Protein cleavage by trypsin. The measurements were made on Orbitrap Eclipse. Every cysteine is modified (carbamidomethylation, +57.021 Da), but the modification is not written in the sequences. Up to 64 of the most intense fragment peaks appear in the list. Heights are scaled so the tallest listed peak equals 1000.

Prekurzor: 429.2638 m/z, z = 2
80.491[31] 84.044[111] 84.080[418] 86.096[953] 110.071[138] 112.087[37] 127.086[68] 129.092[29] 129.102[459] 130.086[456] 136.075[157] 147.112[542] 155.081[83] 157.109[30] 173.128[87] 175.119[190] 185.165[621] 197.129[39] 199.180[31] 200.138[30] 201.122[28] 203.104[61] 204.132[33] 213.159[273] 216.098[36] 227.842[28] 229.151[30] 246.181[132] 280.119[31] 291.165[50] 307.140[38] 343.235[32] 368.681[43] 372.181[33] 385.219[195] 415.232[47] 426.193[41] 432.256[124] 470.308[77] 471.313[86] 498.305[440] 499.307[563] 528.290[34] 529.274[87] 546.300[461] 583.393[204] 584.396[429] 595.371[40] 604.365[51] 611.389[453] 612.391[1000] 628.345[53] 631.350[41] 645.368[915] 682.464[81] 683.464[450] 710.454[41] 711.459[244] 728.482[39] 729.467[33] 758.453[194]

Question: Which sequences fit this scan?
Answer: VLVNTGVR
Probability correct: 99%

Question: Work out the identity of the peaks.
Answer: 175.119 = y_1+ +R | 432.256 = y_4+ +TGV | 546.300 = y_5+ +N | 645.368 = y_6+ +V | 758.453 = y_7+ +L | 213.159 = b_2+ +VL | 157.109 = y_1-H2O+ | 415.232 = y_4-NH3+ | 528.290 = y_5-H2O+ | 529.274 = y_5-NH3+ | 628.345 = y_6-NH3+ | 185.165 = a_2+ | 86.096 = L/I immonium | 112.087 = R-NH3 immonium
Apparently also in the isolation window: RVELLVK (2+, m/z 428.78): 147.112 = y_1+ | 246.181 = y_2+ | 385.219 = b_3+ | 498.305 = b_4+ | 611.389 = b_5+ | 710.454 = b_6+